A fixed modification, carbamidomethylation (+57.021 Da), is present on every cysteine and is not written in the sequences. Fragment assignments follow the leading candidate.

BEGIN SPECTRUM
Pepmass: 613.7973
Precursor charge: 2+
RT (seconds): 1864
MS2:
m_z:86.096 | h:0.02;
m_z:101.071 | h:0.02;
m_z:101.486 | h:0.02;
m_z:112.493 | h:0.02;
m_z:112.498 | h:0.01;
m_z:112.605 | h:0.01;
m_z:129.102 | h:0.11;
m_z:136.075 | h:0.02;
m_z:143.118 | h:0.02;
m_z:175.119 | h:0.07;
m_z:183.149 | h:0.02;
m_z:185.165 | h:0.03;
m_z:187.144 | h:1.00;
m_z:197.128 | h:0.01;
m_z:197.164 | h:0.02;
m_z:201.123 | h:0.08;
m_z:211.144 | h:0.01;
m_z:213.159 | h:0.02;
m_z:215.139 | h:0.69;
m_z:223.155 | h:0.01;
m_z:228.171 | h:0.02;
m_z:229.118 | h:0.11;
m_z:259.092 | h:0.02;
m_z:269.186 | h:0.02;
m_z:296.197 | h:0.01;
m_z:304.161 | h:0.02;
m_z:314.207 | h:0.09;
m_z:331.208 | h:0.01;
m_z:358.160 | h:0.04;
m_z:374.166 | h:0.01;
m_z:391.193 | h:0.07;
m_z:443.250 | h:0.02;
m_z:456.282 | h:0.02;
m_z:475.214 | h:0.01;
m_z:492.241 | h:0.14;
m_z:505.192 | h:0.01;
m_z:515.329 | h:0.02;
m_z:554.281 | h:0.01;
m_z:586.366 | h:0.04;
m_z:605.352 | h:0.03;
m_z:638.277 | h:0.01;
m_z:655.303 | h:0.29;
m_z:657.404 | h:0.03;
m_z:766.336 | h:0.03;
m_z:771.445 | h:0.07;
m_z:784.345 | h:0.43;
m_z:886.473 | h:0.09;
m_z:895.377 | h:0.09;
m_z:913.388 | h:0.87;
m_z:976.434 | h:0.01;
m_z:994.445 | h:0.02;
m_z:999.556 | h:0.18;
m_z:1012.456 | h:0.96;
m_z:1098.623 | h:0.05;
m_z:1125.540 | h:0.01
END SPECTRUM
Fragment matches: [(86.096, "L/I immonium"), (136.075, "Y immonium"), (175.119, "y1"), (185.165, "internal LV-28"), (187.144, "a2"), (197.128, "b2-18"), (201.123, "internal VE-28"), (213.159, "internal LV"), (215.139, "b2"), (229.118, "internal VE"), (259.092, "internal EE"), (296.197, "b3-18"), (304.161, "y2"), (314.207, "b3"), (358.160, "internal VEE"), (374.166, "y3-17"), (391.193, "y3"), (443.250, "b4"), (475.214, "y4-17"), (492.241, "y4"), (554.281, "b5-18"), (638.277, "y5-17"), (655.303, "y5"), (766.336, "y6-18"), (784.345, "y6"), (895.377, "y7-18"), (913.388, "y7"), (994.445, "y8-18"), (1012.456, "y8"), (1125.540, "y9")]
ID: TLVEEYTSER [0.99]
Elemental formula: C52H83N13O21
Monoisotopic mass: 1225.5826 Da
Mass error: -2.1 ppm
Intensity explained: 86%
Bond coverage: 9 of 9
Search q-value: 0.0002
Neutral mass: 1225.580 Da
Likely also present: KVLDNAAAIVGR, charge 2, m/z 613.86; its peaks: b2 228.171, y3 331.208, b4 456.282, y5 515.329, y6 586.366, y7 657.404, y8 771.445, y9 886.473, y10 999.556, y11 1098.623

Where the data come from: Sample species: Prevotella intermedia ATCC 25611 = DSM 20706. Recorded for this sample: strain: ATCC 25611; medium: brain-heart infusion and tryptic soy broth with hemin, vitamin K and cysteine; time: 24 h growth. Digestion enzyme: trypsin. The fragmentation method was HCD, and the measurements were made on Orbitrap Fusion Lumos.